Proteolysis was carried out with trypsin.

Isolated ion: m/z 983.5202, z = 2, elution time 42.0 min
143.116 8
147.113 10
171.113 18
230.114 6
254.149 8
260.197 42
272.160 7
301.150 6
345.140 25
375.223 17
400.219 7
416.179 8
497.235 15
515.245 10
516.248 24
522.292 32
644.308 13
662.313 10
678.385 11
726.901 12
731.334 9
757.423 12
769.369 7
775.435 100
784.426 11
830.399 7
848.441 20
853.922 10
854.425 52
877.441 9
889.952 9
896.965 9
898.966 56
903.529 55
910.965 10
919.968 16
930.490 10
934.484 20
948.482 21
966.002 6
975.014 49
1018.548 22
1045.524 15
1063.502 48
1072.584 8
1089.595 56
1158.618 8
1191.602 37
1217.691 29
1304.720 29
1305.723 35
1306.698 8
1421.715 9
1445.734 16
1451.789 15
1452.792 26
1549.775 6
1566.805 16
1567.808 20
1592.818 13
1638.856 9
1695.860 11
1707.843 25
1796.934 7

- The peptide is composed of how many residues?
  It contains 19 residues.

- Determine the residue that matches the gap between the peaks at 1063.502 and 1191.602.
  The gap is 128.100, which matches lysine (K), residue mass 128.095.

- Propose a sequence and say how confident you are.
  {"VATGADFSKADKPGVFDLK": "99%"}

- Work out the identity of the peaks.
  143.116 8 a2
147.113 10 y1
171.113 18 b2
230.114 6 int. ATG
254.149 8 b3-H2O
260.197 42 y2
272.160 7 b3
301.150 6 int. ATGA
345.140 25 int. TGAD
375.223 17 y3
400.219 7 b5
416.179 8 ?
497.235 15 b6-H2O
515.245 10 b6
516.248 24 int. PGVFD
522.292 32 y4
644.308 13 b7-H2O
662.313 10 b7
678.385 11 y6
726.901 12 ?
731.334 9 b8-H2O
757.423 12 y7-H2O
769.369 7 ?
775.435 100 y7
784.426 11 ?
830.399 7 ?
848.441 20 ?
853.922 10 b17^2+
854.425 52 ?
877.441 9 b9
889.952 9 y17-NH3^2+
896.965 9 ?
898.966 56 ?
903.529 55 y8
910.965 10 ?
919.968 16 ?
930.490 10 ?
934.484 20 ?
948.482 21 b10
966.002 6 ?
975.014 49 p-NH3^2+
1018.548 22 y9
1045.524 15 ?
1063.502 48 b11
1072.584 8 ?
1089.595 56 y10
1158.618 8 ?
1191.602 37 b12
1217.691 29 y11
1304.720 29 y12
1305.723 35 y12 13C
1306.698 8 ?
1421.715 9 ?
1445.734 16 ?
1451.789 15 y13
1452.792 26 y13 13C
1549.775 6 y14-NH3
1566.805 16 y14
1567.808 20 y14 13C
1592.818 13 ?
1638.856 9 ?
1695.860 11 ?
1707.843 25 ?
1796.934 7 ?